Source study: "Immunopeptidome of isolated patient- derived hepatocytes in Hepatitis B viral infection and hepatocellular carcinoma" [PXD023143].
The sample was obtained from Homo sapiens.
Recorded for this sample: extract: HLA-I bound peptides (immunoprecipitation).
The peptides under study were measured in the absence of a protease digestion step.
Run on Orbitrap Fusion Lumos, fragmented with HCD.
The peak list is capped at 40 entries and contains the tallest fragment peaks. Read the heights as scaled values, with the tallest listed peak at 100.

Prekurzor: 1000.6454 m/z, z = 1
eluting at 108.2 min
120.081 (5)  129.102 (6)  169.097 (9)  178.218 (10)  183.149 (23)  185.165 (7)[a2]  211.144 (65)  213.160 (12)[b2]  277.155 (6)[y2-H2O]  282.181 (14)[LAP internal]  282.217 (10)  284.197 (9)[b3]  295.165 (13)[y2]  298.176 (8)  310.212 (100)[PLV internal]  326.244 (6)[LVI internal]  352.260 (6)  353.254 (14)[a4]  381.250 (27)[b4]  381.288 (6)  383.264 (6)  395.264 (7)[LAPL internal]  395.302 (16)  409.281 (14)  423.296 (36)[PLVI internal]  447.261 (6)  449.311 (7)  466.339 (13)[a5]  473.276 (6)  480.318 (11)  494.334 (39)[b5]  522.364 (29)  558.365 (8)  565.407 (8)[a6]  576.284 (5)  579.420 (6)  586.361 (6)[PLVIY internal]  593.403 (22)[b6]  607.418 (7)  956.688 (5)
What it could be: {"VLAPLVIYL": "99%"}
Modifications: none; Formula: C51H85N9O11; Calculated monoisotopic mass: 999.6369 Da; Precursor mass error: +1.3 ppm; Share of listed intensity explained: 55%; From protein: Frizzled-8 (FZD8, Q9H461); Location: 485-493; Species: Homo sapiens; Neutral mass: 999.638 Da